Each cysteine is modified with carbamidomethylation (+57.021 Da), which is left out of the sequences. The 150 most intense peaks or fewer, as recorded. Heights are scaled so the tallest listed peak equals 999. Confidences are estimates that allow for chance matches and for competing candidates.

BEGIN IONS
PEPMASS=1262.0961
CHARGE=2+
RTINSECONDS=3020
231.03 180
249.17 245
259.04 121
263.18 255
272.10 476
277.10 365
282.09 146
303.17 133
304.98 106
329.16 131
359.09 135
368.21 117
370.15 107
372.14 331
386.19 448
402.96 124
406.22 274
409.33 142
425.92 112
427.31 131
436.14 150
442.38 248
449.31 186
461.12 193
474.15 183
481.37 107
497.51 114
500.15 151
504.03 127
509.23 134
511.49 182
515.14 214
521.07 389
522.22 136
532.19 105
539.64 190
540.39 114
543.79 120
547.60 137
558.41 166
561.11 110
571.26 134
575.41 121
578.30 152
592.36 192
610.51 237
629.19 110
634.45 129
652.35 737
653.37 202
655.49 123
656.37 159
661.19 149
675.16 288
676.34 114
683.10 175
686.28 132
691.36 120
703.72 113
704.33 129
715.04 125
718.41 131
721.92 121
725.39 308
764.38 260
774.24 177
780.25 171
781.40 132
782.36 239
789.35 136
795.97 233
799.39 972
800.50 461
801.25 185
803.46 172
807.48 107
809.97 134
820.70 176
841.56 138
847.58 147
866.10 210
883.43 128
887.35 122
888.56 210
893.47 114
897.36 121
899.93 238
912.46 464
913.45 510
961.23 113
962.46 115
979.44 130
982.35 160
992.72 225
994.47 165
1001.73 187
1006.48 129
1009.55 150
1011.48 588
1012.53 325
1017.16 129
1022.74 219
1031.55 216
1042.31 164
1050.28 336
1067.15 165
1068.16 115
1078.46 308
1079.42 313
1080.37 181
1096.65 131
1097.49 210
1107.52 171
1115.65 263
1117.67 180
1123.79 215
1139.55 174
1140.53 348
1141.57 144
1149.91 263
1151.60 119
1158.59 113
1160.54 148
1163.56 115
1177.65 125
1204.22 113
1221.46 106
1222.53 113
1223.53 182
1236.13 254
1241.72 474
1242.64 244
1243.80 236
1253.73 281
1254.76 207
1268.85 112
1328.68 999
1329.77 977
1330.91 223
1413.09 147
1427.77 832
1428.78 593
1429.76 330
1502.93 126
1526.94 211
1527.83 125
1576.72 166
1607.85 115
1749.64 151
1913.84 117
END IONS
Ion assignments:
272.10 → y_2 +PR
386.19 → y_3 +N
515.14 → y_4 +E
652.35 → y_5 +H
799.39 → y_6 +F
912.46 → y_7 +I
1011.48 → y_8 +V
1140.53 → y_9 +E
1241.72 → y_10 +T
1328.68 → y_11 +S
1427.77 → y_12 +V
1526.94 → y_13 +V
899.93 → y_16^2 +TGN
1913.84 → y_17 +D
277.10 → b_2 +EF
725.39 → b_6
883.43 → b_8 +TG
368.21 → y_3-18
782.36 → y_6-17
994.47 → y_8-17
259.04 → b_2-18
406.22 → b_3-18
979.44 → b_9-18
1078.46 → b_10-18
1079.42 → b_10-17
249.17 → a_2
653.37 → y_5 iso1
800.50 → y_6 iso1
1012.53 → y_8 iso1
1080.37 → b_10-17 iso1
1141.57 → y_9 iso1
1242.64 → y_10 iso1
1329.77 → y_11 iso1
1428.78 → y_12 iso1
1527.83 → y_13 iso1
Suggested sequence: EFFDADTGNVVSTEVIFHENPR 0.99
Theoretical neutral mass: 2522.1714 Da
Matched intensity: 41%
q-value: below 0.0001
Neutral mass: 2522.178 Da
Order taken from the database: E1-F2, F3-A5, T7-G8, P21-R22

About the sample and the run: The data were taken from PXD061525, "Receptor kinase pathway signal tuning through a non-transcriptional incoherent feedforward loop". The sample originates from Arabidopsis thaliana. Sample conditions: treatment: CLE45 peptide; material: roots; dose: 20 nM; time: 3 h treatment; extract: anti-GFP immunoprecipitate, gel lane 15-250 kDa. Protease: trypsin. Measured on Orbitrap Fusion. Fragment m/z values are accurate only to about 0.5.